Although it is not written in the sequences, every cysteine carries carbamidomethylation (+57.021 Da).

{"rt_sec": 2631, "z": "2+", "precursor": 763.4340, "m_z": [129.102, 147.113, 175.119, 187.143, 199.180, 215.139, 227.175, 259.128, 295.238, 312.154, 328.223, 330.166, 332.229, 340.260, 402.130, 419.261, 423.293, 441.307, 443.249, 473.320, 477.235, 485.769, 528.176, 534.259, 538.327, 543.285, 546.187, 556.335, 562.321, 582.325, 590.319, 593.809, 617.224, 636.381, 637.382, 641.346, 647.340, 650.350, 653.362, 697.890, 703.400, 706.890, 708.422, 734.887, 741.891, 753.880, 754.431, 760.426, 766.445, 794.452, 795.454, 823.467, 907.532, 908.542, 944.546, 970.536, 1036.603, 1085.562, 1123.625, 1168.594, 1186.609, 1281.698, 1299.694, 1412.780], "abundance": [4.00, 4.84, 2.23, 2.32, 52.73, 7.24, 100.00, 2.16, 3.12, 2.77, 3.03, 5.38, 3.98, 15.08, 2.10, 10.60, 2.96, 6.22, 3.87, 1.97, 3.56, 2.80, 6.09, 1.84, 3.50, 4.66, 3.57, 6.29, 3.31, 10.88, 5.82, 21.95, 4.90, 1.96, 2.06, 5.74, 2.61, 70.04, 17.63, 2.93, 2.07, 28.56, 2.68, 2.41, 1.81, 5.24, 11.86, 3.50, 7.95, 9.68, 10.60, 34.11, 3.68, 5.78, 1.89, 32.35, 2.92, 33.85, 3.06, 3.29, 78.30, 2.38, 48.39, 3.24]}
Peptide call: ILITDFGLAYSGKK
Est. probability: 99%
Other candidates: -
Formula: C72H116N16O20; Mass error: -1.1 ppm; Cleavages seen: 12 of 13
Fragment ions: 147.113 is y1 | 332.229 is y3 | 419.261 is y4 | 582.325 is y5 | 653.362 is y6 | 766.445 is y7 | 823.467 is y8 | 970.536 is y9 | 485.769 is y9(2+) | 1085.562 is y10 | 543.285 is y10(2+) | 1186.609 is y11 | 593.809 is y11(2+) | 1299.694 is y12 | 650.350 is y12(2+) | 1412.780 is y13 | 706.890 is y13(2+) | 227.175 is b2 | 340.260 is b3 | 441.307 is b4 | 556.335 is b5 | 703.400 is b6 | 760.426 is b7 | 944.546 is b9 | 129.102 is y1-H2O | 1168.594 is y11-H2O | 641.346 is y12-H2O(2+) | 697.890 is y13-H2O(2+) | 423.293 is b4-H2O | 538.327 is b5-H2O | 199.180 is a2 | 754.431 is prec-H2O(2+) | 187.143 is int IT-CO | 215.139 is int IT | 312.154 is int ITD-H2O | 328.223 is int LIT | 330.166 is int ITD | 443.249 is int LITD | 477.235 is int ITDF

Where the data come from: Conditions of this sample: run type: standard. The experiment used HCD for fragmentation. No biological sample was used; the peptides were synthesised.